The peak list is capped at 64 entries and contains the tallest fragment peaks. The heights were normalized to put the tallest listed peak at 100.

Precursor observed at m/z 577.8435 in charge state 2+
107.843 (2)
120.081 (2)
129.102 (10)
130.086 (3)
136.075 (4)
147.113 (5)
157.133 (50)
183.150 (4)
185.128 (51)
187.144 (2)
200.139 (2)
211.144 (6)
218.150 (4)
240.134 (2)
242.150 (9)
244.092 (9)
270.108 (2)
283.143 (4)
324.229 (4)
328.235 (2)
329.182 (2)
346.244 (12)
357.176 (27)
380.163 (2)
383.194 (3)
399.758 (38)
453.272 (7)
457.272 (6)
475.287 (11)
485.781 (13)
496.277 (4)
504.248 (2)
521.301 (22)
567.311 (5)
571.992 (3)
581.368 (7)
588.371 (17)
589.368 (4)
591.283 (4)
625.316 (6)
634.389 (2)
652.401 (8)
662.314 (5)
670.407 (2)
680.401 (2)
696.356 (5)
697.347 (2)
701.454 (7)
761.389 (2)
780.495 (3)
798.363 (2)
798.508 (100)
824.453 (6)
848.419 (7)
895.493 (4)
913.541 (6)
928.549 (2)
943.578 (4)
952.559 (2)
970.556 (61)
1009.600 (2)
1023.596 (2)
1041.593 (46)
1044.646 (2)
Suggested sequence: IAGDPLLEKAK
Confidence in the match: 99%
Not ruled out: n/a
Calculated monoisotopic mass: 1153.6707 Da; Mass error: +1.5 ppm; Share of listed intensity explained: 87%; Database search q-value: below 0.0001; Protein: Uncharacterized protein (Amuc_0476, B2UNU4); Location: 289-299; Organism: Akkermansia muciniphila
Matched peaks: y1-H2O = 129.102 | y1-NH3 = 130.086 | y1 = 147.113 | a2 = 157.133 | internal-PL-CO = 183.150 | b2 = 185.128 | y2-H2O = 200.139 | internal-PL = 211.144 | y2 = 218.150 | b3 = 242.150 | internal-AGD = 244.092 | internal-GDP = 270.108 | internal-PLL = 324.229 | y3-H2O = 328.235 | a4 = 329.182 | y3 = 346.244 | b4 = 357.176 | internal-GDPL = 383.194 | y7^2 = 399.758 | internal-PLLE = 453.272 | y8^2 = 457.272 | y4 = 475.287 | y9^2 = 485.781 | b10-NH3^2 = 496.277 | y10^2 = 521.301 | b6 = 567.311 | internal-PLLEK = 581.368 | y5 = 588.371 | a7 = 652.401 | b7 = 680.401 | y6 = 701.454 | y7-H2O = 780.495 | y7 = 798.508 | y8 = 913.541 | y9 = 970.556 | y10 = 1041.593

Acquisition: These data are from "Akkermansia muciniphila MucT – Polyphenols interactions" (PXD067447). The sample was obtained from Akkermansia muciniphila ATCC BAA-835. The peptides result from digestion with trypsin. Fragmentation was carried out by HCD, with Orbitrap Exploris 480 as the instrument.